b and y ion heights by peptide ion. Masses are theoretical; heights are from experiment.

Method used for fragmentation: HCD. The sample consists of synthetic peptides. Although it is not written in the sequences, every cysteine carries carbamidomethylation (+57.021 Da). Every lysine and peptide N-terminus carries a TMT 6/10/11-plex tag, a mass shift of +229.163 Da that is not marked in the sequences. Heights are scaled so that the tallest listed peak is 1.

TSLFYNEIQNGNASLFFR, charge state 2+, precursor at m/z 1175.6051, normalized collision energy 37
> 175.119 0.42 <y1>
> 322.187 0.10 <y2>
> 331.218 0.53 <b1>
> 418.250 1.00 <b2>
> 469.256 0.15 <y3>
> 531.334 0.97 <b3>
> 582.340 0.10 <y4>
> 669.372 0.13 <y5>
> 678.402 0.82 <b4>
> 740.409 0.11 <y6>
> 841.466 0.34 <b5>
> 854.452 0.06 <y7>
> 911.473 0.24 <y8>
> 955.509 0.31 <b6>
> 1025.516 0.17 <y9>
> 1084.551 0.51 <b7>
> 1153.575 0.24 <y10>
> 1197.635 0.16 <b8>
> 1266.659 0.20 <y11>
> 1325.694 0.06 <b9>
> 1395.702 0.08 <y12>
> 1439.737 0.04 <b10>
> 1509.745 0.10 <y13>
> 1672.808 0.06 <y14>
> 1819.876 0.05 <y15>

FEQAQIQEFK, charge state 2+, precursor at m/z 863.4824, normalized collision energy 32
> 376.276 0.62 <y1>
> 377.239 0.45 <b1>
> 506.281 0.68 <b2>
> 523.344 0.66 <y2>
> 634.340 0.61 <b3>
> 652.387 0.43 <y3>
> 705.377 0.49 <b4>
> 780.445 0.68 <y4>
> 833.435 1.00 <b5>
> 893.529 0.49 <y5>
> 946.520 0.54 <b6>
> 1021.588 0.34 <y6>
> 1074.578 0.36 <b7>
> 1092.625 0.39 <y7>
> 1203.621 0.51 <b8>
> 1220.684 0.28 <y8>
> 1349.726 0.29 <y9>
> 1350.689 0.30 <b9>

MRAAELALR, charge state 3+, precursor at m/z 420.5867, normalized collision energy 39
> 175.119 1.00 <y1>
> 180.124 0.01 <y3^2>
> 259.160 0.30 <b2^2>
> 288.203 0.15 <y2>
> 294.678 0.03 <b3^2>
> 330.197 0.05 <b4^2>
> 359.240 0.54 <y3>
> 361.211 0.19 <b1>
> 394.718 0.92 <b5^2>
> 450.275 0.05 <y8^2>
> 451.260 0.51 <b6^2>
> 472.324 0.49 <y4>
> 486.779 0.61 <b7^2>
> 543.321 0.22 <b8^2>
> 601.367 0.25 <y5>
> 672.404 0.16 <y6>
> 743.441 0.19 <y7>
> 788.429 0.11 <b5>
> 901.513 0.09 <b6>
> 972.550 0.06 <b7>

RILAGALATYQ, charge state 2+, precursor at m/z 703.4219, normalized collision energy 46
> 147.076 0.95 <y1>
> 310.140 0.20 <y2>
> 370.753 0.35 <b5^2>
> 386.271 0.32 <b1>
> 406.271 0.64 <b6^2>
> 462.813 0.45 <b7^2>
> 498.332 0.11 <b8^2>
> 499.355 0.06 <b2>
> 612.439 0.08 <b3>
> 683.477 0.07 <b4>
> 740.498 0.56 <b5>
> 811.535 1.00 <b6>
> 924.619 0.33 <b7>
> 995.656 0.13 <b8>

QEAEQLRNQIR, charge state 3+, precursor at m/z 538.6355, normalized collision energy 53
> 175.119 1.00 <y1>
> 288.203 0.13 <y2>
> 343.706 0.01 <y5^2>
> 358.229 0.78 <b1>
> 400.248 0.02 <y6^2>
> 416.262 0.08 <y3>
> 464.278 0.03 <y7^2>
> 487.271 0.84 <b2>
> 528.799 0.01 <y8^2>
> 530.305 0.25 <y4>
> 542.801 0.04 <b7^2>
> 558.308 0.31 <b3>
> 564.318 0.02 <y9^2>
> 599.823 0.02 <b8^2>
> 687.351 0.17 <b4>
> 815.410 0.06 <b5>
> 928.494 0.02 <b6>

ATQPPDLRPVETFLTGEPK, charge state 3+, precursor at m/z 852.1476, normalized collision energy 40
> 301.207 0.29 <b1>
> 376.276 0.34 <y1>
> 402.255 0.29 <b2>
> 473.328 1.00 <y2>
> 530.314 0.65 <b3>
> 554.819 0.04 <b8^2>
> 602.371 0.05 <y3>
> 627.366 0.03 <b4>
> 659.393 0.14 <y4>
> 717.401 0.04 <b11^2>
> 760.440 0.15 <y5>
> 839.446 0.36 <b6>
> 841.459 0.09 <b13^2>
> 858.498 0.42 <y13^2>
> 873.524 0.06 <y6>
> 952.530 0.03 <b7>
> 964.538 0.04 <y15^2>
> 977.036 0.03 <b16^2>
> 1013.065 0.06 <y16^2>
> 1020.593 0.06 <y7>
> 1041.557 0.08 <b17^2>
> 1121.640 0.06 <y8>
> 1127.618 0.04 <y18^2>
> 1349.751 0.03 <y10>
> 1446.804 0.08 <y11>

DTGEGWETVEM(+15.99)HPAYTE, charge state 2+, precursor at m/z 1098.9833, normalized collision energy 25
> 345.197 0.17 <b1>
> 412.171 0.06 <y3>
> 446.245 0.04 <b2>
> 503.266 0.03 <b3>
> 580.261 1.00 <y5>
> 632.309 0.16 <b4>
> 689.330 0.05 <b5>
> 717.320 0.17 <y6>
> 809.356 0.11 <b12^2>
> 864.356 0.09 <y7>
> 875.410 0.06 <b6>
> 893.401 0.11 <b14^2>
> 974.933 0.08 <b15^2>
> 993.398 0.06 <y8>
> 1004.452 0.14 <b7>
> 1092.467 0.06 <y9>
> 1105.500 0.05 <b8>
> 1204.568 0.08 <b9>
> 1333.611 0.07 <b10>
> 1480.646 0.03 <b11>
> 1617.705 0.03 <b12>

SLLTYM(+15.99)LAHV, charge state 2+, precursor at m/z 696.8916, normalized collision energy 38
> 255.145 1.00 <y2>
> 317.202 0.11 <b1>
> 326.182 0.19 <y3>
> 430.286 0.22 <b2>
> 439.266 0.04 <y4>
> 543.370 0.30 <b3>
> 644.418 0.53 <b4>
> 807.481 0.52 <b5>
> 954.517 0.32 <b6>
> 1067.601 0.12 <b7>
> 1138.638 0.16 <b8>

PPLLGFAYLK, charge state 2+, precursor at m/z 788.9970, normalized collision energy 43
> 327.223 0.15 <b1>
> 376.276 1.00 <y1>
> 424.276 0.08 <b2>
> 489.360 0.52 <y2>
> 537.360 0.71 <b3>
> 650.444 0.42 <b4>
> 652.423 0.44 <y3>
> 707.465 0.41 <b5>
> 723.460 0.34 <y4>
> 854.534 0.37 <b6>
> 870.529 0.15 <y5>
> 925.571 0.35 <b7>
> 927.550 0.44 <y6>
> 1040.634 0.18 <y7>
> 1088.634 0.16 <b8>
> 1153.718 0.05 <y8>
> 1201.718 0.07 <b9>
> 1250.771 0.19 <y9>

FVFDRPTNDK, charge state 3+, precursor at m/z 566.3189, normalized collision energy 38
> 353.700 0.01 <y4^2>
> 376.276 1.00 <y1>
> 377.239 0.50 <b1>
> 402.227 0.21 <y5^2>
> 447.755 0.53 <b5^2>
> 476.307 0.53 <b2>
> 480.277 0.84 <y6^2>
> 491.303 0.25 <y2>
> 537.791 0.05 <y7^2>
> 546.806 0.01 <b7^2>
> 603.827 0.06 <b8^2>
> 605.346 0.35 <y3>
> 611.325 0.14 <y8^2>
> 623.375 0.23 <b3>
> 660.859 0.26 <y9^2>
> 661.341 0.53 <b9^2>
> 706.393 0.19 <y4>
> 738.402 0.49 <b4>
> 803.446 0.47 <y5>
> 894.503 0.02 <b5>